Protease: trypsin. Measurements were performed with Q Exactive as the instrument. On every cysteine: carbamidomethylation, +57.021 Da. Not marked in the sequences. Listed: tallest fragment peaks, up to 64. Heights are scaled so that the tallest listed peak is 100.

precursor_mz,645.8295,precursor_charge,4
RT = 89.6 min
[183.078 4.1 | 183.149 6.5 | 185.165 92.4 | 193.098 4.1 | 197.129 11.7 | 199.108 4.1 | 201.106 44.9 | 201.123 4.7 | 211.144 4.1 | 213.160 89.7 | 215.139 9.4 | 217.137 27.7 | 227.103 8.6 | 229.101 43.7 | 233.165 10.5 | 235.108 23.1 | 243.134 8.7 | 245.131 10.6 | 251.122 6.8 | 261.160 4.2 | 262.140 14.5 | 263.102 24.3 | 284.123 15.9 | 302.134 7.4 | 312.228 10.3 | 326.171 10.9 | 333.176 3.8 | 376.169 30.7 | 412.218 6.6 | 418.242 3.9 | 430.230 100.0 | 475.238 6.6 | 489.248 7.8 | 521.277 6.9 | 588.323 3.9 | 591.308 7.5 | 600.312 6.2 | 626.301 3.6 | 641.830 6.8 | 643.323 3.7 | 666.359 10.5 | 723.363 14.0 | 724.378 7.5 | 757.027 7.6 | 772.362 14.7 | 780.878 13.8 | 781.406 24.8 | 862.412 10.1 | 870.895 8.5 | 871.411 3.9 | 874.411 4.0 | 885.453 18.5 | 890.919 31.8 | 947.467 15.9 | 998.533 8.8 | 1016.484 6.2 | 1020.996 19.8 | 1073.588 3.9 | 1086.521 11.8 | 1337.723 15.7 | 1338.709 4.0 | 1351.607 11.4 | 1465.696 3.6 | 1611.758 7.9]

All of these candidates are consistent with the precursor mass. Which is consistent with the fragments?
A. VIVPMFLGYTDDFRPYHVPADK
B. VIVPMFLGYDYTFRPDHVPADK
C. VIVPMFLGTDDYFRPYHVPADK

B fits best.

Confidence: almost certain, 99%
Annotated peaks:
mz,ion
185.165,a2
197.129,internal-VP
201.106,internal-PM-CO
213.160,b2
229.101,internal-PM
233.165,internal-FL-CO
261.160,internal-FL
262.140,y2
284.123,internal-PAD
312.228,b3
333.176,y3
376.169,internal-PMF
412.218,y4-H2O
430.230,y4
475.238,internal-VPMF
591.308,y10^2
641.830,y11^2
666.359,y6
723.363,y12^2
757.027,y19^3
772.362,y13-NH3^2
780.878,y13^2
862.412,y14^2
890.919,y15^2
947.467,y16^2
1020.996,y17^2
1086.521,y18^2